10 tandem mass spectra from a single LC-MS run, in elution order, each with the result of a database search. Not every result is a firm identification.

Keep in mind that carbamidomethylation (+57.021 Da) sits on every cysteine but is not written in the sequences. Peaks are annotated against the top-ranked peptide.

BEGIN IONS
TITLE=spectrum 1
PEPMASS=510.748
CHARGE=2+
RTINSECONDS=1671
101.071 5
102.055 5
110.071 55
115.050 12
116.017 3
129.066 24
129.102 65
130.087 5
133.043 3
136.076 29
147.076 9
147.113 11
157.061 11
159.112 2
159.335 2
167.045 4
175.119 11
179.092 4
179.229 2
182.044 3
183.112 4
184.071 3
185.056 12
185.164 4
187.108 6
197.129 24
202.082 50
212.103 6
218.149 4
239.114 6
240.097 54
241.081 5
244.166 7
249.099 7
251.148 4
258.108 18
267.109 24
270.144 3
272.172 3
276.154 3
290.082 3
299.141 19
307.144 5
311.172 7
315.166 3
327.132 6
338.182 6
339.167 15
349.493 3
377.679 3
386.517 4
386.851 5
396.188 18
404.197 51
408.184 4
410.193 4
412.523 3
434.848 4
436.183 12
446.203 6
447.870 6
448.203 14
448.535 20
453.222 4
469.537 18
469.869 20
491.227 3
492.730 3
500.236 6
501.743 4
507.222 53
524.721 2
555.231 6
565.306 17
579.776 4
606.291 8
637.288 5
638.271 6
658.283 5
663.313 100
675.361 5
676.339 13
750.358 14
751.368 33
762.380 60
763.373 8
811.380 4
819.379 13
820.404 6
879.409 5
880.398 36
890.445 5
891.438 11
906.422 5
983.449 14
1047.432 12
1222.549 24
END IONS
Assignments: 663.313 = y6 | 129.102 = y1-H2O | 762.380 = y7 | 240.097 = b2-H2O | 507.222 = y4 | 258.108 = b2 | 396.188 = b4-H2O | 339.167 = b3-H2O | 436.183 = y3 | 147.113 = y1 | 606.291 = y5 | 130.087 = y1-NH3 | 101.071 = Imm-Q | 890.445 = y8 | 102.055 = a1 | 241.081 = b2-NH3 | 276.154 = y2 | 133.043 = Imm-C(cam)
Candidate: EQVGVACEK picked at isotope +1
Reliability: very high

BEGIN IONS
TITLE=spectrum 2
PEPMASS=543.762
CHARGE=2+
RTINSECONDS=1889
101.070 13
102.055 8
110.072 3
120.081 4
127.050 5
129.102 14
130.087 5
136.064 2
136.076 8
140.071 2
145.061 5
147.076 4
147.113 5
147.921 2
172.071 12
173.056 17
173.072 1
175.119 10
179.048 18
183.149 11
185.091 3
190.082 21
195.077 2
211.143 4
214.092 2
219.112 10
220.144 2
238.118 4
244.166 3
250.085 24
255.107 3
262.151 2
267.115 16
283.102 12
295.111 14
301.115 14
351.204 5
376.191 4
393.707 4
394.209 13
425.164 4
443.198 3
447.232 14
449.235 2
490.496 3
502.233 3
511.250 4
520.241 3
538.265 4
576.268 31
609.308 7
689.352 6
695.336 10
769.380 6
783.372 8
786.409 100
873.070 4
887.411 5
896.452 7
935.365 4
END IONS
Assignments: 786.409 = y7 | 576.268 = y5 | 173.056 = b2 | 301.115 = b3 | 447.232 = y4 | 101.070 = Imm-Q | 283.102 = b3-H2O | 183.149 = int PI-CO | 175.119 = y1 | 102.055 = Imm-E | 896.452 = y8-H2O | 689.352 = y6 | 769.380 = y7-NH3 | 145.061 = a2 | 376.191 = y3 | 393.707 = y7^2 | 511.250 = b5 | 211.143 = int PI
Candidate: N[Deamidated]GQPIEASNR
Reliability: very high

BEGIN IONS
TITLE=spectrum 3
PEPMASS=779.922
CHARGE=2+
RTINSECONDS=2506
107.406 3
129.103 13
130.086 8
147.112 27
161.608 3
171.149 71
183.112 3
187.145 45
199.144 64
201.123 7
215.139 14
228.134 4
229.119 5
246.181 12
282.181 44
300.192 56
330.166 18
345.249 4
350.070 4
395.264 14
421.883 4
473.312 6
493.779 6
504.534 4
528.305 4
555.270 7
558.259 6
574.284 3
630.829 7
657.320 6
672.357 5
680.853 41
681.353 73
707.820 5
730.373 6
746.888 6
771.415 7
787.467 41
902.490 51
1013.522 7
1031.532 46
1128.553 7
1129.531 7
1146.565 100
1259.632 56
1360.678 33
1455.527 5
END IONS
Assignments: 1146.565 = y10 | 171.149 = a2 | 199.144 = b2 | 1259.632 = y11 | 300.192 = b3 | 902.490 = y8 | 1031.532 = y9 | 187.145 = int TI-CO | 282.181 = b3-H2O | 787.467 = y7 | 680.853 = y12^2 | 1360.678 = y12 | 147.112 = y1 | 330.166 = int TID | 215.139 = int TI | 395.264 = b4-H2O | 129.103 = y1-H2O | 246.181 = y2 | 130.086 = y1-NH3 | 1129.531 = y10-NH3 | 1013.522 = y9-H2O | 1128.553 = y10-H2O | 771.415 = parent-NH3^2 | 201.123 = int VT | 730.373 = y13^2 | 657.320 = b12^2 | 473.312 = y4 | 229.119 = int ID | 528.305 = b5 | 228.134 = int QV | 345.249 = y3 | 183.112 = int VT-H2O
Candidate: VVTIDEN[Deamidated]GKEQVVK
Reliability: very high

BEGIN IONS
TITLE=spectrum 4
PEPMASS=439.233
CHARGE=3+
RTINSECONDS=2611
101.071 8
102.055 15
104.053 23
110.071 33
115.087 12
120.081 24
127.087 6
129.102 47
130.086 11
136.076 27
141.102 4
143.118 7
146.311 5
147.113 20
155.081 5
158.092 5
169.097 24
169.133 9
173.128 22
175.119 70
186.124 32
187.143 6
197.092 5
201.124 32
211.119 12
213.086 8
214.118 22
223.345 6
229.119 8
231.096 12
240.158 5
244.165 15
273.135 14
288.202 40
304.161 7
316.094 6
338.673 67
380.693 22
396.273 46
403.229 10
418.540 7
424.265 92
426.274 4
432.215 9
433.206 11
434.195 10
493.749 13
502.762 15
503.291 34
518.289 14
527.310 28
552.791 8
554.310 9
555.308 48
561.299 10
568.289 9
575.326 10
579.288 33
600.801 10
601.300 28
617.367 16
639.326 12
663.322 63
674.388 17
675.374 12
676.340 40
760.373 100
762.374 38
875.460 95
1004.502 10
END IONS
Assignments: 760.373 = y6 | 424.265 = b4 | 175.119 = y1 | 663.322 = y5 | 555.308 = b5 | 396.273 = a4 | 288.202 = y2 | 503.291 = y4 | 527.310 = a5 | 104.053 = Imm-M | 380.693 = y6^2 | 211.119 = b2-NH3 | 101.071 = Imm-Q | 158.092 = y1-NH3
Candidate: ARPVMPCSQIR picked at isotope +1
Reliability: very high

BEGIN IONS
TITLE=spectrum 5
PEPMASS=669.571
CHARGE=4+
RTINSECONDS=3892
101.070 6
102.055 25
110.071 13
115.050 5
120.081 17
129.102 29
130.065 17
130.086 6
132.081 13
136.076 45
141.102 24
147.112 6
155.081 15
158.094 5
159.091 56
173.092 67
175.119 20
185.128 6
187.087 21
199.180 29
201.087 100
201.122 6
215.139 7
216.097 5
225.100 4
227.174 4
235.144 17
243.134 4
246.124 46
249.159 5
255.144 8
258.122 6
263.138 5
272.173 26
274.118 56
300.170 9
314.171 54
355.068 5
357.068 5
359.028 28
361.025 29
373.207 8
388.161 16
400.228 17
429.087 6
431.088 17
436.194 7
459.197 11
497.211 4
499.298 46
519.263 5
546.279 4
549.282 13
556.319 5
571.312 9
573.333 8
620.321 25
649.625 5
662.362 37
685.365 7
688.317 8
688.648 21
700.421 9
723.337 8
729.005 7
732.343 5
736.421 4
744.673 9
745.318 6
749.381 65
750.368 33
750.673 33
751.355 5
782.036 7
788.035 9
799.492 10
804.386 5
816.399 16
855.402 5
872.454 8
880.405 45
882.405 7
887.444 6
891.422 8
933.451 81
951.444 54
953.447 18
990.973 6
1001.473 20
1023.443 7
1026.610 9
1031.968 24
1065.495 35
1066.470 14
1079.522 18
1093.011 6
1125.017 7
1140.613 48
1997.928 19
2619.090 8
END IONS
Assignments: 201.087 = b2 | 933.451 = y7-H2O | 173.092 = a2 | 749.381 = y6 | 159.091 = Imm-W | 314.171 = b3 | 499.298 = y4 | 136.076 = Imm-Y | 662.362 = y5 | 272.173 = y2 | 102.055 = Imm-E | 1031.968 = y17^2 | 175.119 = y1 | 1079.522 = y9 | 400.228 = y3 | 110.071 = Imm-H | 788.035 = y19^3 | 688.317 = y17^3 | 255.144 = y2-NH3 | 1023.443 = y17-NH3^2 | 1125.017 = y18^2 | 1093.011 = y18-CH4SO^2 | 101.070 = Imm-Q | 158.094 = y1-NH3
Candidate: AELLWAQEEHKNM[Oxidation]GAW[Oxidation]SYVQPR
Reliability: moderate

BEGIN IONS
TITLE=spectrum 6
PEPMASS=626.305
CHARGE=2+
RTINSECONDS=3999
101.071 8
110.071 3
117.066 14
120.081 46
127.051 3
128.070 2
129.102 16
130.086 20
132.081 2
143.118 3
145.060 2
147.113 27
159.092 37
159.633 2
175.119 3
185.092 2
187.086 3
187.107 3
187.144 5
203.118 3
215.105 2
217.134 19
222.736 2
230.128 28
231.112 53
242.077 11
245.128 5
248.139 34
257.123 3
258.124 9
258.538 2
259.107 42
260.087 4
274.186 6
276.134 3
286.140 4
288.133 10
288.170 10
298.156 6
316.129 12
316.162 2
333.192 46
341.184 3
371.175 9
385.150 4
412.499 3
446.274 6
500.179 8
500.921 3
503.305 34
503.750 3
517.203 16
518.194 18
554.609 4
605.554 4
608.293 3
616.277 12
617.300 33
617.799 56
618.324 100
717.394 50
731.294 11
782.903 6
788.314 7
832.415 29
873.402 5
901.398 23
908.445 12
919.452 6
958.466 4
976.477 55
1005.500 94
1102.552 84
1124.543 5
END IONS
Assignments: 618.324 = y5 | 976.477 = y9 | 717.394 = y6 | 120.081 = Imm-F | 333.192 = y2 | 259.107 = b2-NH3 | 159.092 = Imm-W | 248.139 = a2 | 617.300 = parent-H2O^2 | 832.415 = y7 | 147.113 = y1 | 901.398 = b9-H2O | 130.086 = y1-NH3 | 518.194 = b5-NH3 | 129.102 = y1-H2O | 517.203 = b5-H2O | 117.066 = int GS-CO | 616.277 = b6-H2O | 316.129 = b3-NH3 | 731.294 = b7-H2O | 242.077 = int GSD-H2O | 258.124 = b2-H2O | 101.071 = a1 | 788.314 = b8-H2O | 446.274 = y3 | 919.452 = y8 | 286.140 = int N[Deamidated]GL | 260.087 = int GSD | 958.466 = y9-H2O | 127.051 = int GS-H2O | 276.134 = b2 | 187.107 = int DV-CO | 316.162 = y2-NH3 | 215.105 = int DV | 145.060 = int GS
Candidate: QFGSDVN[Deamidated]GLWK
Reliability: very high

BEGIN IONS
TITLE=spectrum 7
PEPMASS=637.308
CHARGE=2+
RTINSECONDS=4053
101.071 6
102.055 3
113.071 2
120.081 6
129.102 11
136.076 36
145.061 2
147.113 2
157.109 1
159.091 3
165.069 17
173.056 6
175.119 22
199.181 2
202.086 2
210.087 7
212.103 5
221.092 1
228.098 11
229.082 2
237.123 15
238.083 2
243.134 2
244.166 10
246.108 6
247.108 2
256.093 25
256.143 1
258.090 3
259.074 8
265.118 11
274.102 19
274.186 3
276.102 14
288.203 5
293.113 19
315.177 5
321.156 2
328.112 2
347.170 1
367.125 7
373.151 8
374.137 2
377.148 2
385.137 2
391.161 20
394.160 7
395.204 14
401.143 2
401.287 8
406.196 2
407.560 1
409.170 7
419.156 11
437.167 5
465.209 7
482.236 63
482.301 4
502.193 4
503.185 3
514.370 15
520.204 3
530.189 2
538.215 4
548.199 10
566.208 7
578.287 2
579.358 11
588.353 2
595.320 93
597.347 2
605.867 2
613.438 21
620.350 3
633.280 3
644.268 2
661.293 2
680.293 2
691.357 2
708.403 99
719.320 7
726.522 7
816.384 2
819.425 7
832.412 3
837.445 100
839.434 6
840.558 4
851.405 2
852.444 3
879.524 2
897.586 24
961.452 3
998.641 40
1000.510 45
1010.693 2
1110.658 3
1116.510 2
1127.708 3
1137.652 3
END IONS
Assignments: 837.445 = y7 | 708.403 = y6 | 595.320 = y5 | 482.236 = y4 | 1000.510 = y8 | 136.076 = Imm-Y | 256.093 = b3-H2O | 175.119 = y1 | 293.113 = int YE | 274.102 = b3 | 237.123 = int TY-CO | 395.204 = y3 | 265.118 = int TY | 419.156 = b4-H2O | 548.199 = b5-H2O | 465.209 = y4-NH3 | 394.160 = int TYE | 566.208 = b5 | 409.170 = a4 | 246.108 = a3 | 173.056 = b2 | 437.167 = b4 | 538.215 = a5 | 102.055 = Imm-E | 321.156 = y2-NH3 | 406.196 = int YEI | 243.134 = int EI | 145.061 = a2 | 247.108 = int TY-H2O | 578.287 = y5-NH3 | 221.092 = int GY | 157.109 = y1-H2O
Candidate: N[Deamidated]GTYEIISGYR
Reliability: very high

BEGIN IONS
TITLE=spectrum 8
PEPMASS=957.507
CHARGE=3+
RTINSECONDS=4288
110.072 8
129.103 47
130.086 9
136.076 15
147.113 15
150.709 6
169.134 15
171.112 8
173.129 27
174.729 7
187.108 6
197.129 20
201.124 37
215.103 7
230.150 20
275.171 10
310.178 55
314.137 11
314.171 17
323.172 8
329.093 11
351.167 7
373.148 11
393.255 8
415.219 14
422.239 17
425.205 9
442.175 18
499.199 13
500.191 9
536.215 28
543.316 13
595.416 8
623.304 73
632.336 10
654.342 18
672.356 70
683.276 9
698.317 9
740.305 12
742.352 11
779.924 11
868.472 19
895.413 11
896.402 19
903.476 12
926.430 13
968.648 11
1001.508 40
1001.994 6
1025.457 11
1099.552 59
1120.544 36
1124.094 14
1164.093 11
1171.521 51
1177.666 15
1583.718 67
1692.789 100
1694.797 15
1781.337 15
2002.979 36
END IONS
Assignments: 1692.789 = y15 | 623.304 = y5 | 672.356 = b6 | 310.178 = y2 | 129.103 = y1-H2O | 1001.508 = y18^2 | 201.124 = int VT | 173.129 = int VT-CO | 230.150 = int TK | 197.129 = int PV | 868.472 = b8 | 654.342 = b6-H2O | 314.171 = b3 | 147.113 = y1 | 136.076 = Imm-Y | 1177.666 = b11 | 169.134 = int PV-CO | 415.219 = b4 | 1124.094 = b21^2 | 543.316 = b5 | 1164.093 = y21^2 | 314.137 = int PTD | 130.086 = y1-NH3 | 425.205 = y3 | 698.317 = y12^2 | 171.112 = int GI | 110.072 = Imm-H | 215.103 = b2 | 187.108 = a2
Candidate: VDVTKEPVPVLPTVHYNMGGIPTDYK picked at isotope +1
Reliability: high

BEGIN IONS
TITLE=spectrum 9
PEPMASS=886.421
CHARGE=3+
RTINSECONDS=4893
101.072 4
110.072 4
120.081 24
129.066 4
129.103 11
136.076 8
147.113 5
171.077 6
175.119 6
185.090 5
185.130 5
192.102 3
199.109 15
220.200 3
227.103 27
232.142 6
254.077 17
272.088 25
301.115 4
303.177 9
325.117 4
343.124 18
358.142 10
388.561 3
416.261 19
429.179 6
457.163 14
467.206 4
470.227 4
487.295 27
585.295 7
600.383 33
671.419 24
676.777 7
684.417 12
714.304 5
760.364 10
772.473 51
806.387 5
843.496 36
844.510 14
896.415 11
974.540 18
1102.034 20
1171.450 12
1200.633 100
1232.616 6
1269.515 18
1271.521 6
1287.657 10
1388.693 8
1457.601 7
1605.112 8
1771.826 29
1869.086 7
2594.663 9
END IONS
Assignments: 1200.633 = y12 | 772.473 = y8 | 843.496 = y9 | 600.383 = y6 | 227.103 = int PE | 487.295 = y5 | 272.088 = b2 | 120.081 = Imm-F | 671.419 = y7 | 416.261 = y4 | 974.540 = y10 | 1269.515 = b11 | 343.124 = b3 | 254.077 = b2-H2O | 199.109 = int PE-CO | 457.163 = b4 | 358.142 = int PEM | 1287.657 = y13 | 303.177 = y3 | 1388.693 = y14 | 676.777 = b12-H2O^2 | 1457.601 = b13 | 175.119 = y1 | 429.179 = int PEMA | 232.142 = y2 | 185.090 = int SP | 714.304 = int PATHCF | 185.130 = int AL | 129.066 = a1 | 325.117 = b3-H2O | 110.072 = Imm-H | 301.115 = int DAN
Candidate: [Acetyl]-NDANPATHCFVTSPEMATALAIAGR
Reliability: high

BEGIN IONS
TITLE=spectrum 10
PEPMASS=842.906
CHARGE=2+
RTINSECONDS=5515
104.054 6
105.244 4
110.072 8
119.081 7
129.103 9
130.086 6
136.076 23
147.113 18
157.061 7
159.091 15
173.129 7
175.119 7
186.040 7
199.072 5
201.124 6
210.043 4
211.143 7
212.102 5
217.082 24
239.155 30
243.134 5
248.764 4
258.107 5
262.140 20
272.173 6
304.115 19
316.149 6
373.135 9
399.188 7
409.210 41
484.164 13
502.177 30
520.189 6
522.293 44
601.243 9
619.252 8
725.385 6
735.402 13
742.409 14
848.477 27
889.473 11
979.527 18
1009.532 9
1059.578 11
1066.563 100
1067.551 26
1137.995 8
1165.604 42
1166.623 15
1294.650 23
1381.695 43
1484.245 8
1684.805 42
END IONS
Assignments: 1066.563 = y9 | 522.293 = y4 | 1381.695 = y12 | 1684.805 = parent | 409.210 = y3 | 502.177 = b5-H2O | 217.082 = b2 | 262.140 = y2 | 304.115 = b3 | 147.113 = y1 | 979.527 = y8 | 735.402 = y6 | 129.103 = y1-H2O | 601.243 = b6-H2O | 373.135 = b4-H2O | 619.252 = b6 | 520.189 = b5 | 316.149 = int SEV | 130.086 = y1-NH3 | 104.054 = Imm-M | 199.072 = b2-H2O
Candidate: TN[Deamidated]SSEVSMLNVLFDK
Reliability: very high

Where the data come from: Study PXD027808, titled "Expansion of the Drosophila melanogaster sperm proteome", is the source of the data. In terms of species, the sample is from Drosophila melanogaster. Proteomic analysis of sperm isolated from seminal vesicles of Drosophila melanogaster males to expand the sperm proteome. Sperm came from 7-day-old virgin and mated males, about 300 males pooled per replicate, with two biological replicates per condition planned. Digestion enzyme: trypsin. Mass spectrometer used: Q Exactive.